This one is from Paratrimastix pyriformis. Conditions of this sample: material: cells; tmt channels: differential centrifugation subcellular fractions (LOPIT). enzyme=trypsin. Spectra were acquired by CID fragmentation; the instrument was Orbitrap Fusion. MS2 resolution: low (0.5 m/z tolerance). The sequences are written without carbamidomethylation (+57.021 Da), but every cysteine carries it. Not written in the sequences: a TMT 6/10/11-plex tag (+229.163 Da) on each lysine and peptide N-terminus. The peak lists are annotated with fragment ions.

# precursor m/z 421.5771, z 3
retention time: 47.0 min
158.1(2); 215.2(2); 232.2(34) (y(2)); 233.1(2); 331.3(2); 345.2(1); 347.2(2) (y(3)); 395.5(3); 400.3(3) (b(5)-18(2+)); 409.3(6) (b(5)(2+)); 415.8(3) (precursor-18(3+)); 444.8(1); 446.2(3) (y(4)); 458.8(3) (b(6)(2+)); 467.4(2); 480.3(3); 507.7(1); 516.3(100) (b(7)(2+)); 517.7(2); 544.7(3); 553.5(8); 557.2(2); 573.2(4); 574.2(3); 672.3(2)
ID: RGFVQVDGR (confidence 0.99)
Modifications: only the fixed ones | Monoisotopic mass: 1261.7094 Da | Precursor mass error: +0.0 ppm | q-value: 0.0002 | Neutral mass: 1261.709 Da | Residues whose order the peaks leave open: R1-Q5, G8-R9